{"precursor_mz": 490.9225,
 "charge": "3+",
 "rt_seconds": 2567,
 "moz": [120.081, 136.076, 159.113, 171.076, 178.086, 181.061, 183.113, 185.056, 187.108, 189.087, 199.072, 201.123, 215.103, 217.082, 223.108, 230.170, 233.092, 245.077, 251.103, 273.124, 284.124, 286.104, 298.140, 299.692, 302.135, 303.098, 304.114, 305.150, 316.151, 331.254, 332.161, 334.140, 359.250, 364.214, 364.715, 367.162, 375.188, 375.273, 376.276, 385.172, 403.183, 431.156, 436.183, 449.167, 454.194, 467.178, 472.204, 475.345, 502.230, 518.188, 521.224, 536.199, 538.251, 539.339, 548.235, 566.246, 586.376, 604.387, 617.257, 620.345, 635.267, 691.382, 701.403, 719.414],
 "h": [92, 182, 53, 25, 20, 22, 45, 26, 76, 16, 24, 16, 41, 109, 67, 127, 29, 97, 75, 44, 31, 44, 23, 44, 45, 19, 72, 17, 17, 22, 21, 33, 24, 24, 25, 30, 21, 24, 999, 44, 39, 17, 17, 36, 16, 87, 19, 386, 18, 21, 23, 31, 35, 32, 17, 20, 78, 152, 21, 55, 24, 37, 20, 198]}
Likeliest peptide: YSTDVSVDEVK[TMT6plex]
Probability: 99%
Runners-up: none found
Mods: a TMT 6/10/11-plex tag on K11
Calculated monoisotopic mass: 1469.7452 Da
Precursor error: +0.3 ppm
Share of listed intensity explained: 79%
Bonds covered: 7 of 10
Source protein: Glutamate dehydrogenase 1, mitochondrial (Glud1, P26443)
Protein positions: 152-162
Order taken from the database: Y1-S2, T3-D4, S6-V7
What each peak is: imm Y = 136.076, internal-VS-CO = 159.113, internal-ST-H2O = 171.076, internal-VS = 187.108, internal-ST = 189.087, internal-TD-H2O = 199.072, internal-DV = 215.103, internal-TD = 217.082, a2+ = 223.108, tag ion = 230.170, b2-H2O+ = 233.092, internal-DE = 245.077, b2+ = 251.103, internal-DVS-H2O = 284.124, internal-STD-H2O = 286.104, internal-TDV-H2O = 298.140, internal-DVS = 302.135, internal-STD = 304.114, internal-TDV = 316.151, b3-H2O+ = 334.140, y1-NH3+ = 359.250, y1+ = 376.276, internal-STDV = 403.183, b4-H2O+ = 449.167, b4+ = 467.178, y2+ = 475.345, a5+ = 538.251, b5-H2O+ = 548.235, b5+ = 566.246, y3-H2O+ = 586.376, y3+ = 604.387, b6-H2O+ = 635.267, y4-H2O+ = 701.403, y4+ = 719.414

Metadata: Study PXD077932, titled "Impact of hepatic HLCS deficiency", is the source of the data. The specimen is from Mus musculus. Sample details: run type: fraction series; material: liver; genotype: Hlcs floxed; time: 24 h fasted; tmt mix: eGFP-injected control and iCre-injected Hlcs liver knockout; fraction: 3. Protein cleavage by trypsin. Which instrument and fragmentation? Orbitrap Fusion Lumos and HCD.